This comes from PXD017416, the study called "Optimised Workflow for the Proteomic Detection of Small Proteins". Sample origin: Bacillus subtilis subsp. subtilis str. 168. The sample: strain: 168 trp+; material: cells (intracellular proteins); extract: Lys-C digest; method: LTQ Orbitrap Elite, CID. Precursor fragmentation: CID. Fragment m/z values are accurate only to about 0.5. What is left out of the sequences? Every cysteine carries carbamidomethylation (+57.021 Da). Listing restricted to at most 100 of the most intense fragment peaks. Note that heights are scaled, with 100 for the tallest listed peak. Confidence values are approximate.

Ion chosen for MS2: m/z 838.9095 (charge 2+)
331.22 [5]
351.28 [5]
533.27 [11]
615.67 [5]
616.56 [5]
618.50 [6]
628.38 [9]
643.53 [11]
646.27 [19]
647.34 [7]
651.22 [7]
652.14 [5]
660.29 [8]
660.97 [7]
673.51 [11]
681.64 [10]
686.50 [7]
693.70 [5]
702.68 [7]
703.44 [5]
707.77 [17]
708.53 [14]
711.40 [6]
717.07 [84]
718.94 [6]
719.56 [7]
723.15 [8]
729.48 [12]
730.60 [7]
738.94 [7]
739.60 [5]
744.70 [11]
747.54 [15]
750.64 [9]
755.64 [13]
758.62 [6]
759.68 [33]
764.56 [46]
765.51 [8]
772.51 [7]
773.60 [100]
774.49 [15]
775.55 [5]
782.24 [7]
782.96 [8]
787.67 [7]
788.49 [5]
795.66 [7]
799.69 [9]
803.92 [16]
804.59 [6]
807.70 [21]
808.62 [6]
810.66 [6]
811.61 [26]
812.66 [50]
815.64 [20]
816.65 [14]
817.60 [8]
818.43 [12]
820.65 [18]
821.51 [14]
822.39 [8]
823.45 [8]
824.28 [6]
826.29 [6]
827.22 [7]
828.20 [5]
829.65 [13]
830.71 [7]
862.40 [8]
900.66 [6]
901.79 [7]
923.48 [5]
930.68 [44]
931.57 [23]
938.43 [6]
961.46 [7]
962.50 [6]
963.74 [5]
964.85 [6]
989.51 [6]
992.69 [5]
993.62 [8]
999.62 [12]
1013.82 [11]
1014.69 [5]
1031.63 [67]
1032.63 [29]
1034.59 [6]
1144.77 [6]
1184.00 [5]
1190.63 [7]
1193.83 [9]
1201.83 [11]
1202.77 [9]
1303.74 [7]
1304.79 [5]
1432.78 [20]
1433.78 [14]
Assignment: LSDCGITN[Deamidated]GDRLEIL - firm
PTMs: deamidation on N8
Formula: C69H117N19O27S
Calculated mass: 1675.8087 Da
Intensity explained: 45%
Backbone bonds with an ion: 11 of 14
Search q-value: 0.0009
Protein match: ESX secretion system protein YukD (yukD, P71071)
Observed mass: 1675.804 Da
Assignments:
ion	m/z
b5	533.27
a6	618.50
b6-H2O	628.38
y5	643.53
b6	646.27
b6 iso1	647.34
y12^2	681.64
b13^2	717.07
b7-H2O	729.48
b7-H2O iso1	730.60
b7	747.54
y6	758.62
b14^2 or y14-H2O^2	773.60
y7	815.64
b8	862.40
y8	930.68
y8 iso1	931.57
y9	1031.63
y9 iso1	1032.63
b10	1034.59
y10	1144.77
b11	1190.63
y11	1201.83
y11 iso1	1202.77
b12	1303.74
b12 iso1	1304.79
b13	1432.78
b13 iso1	1433.78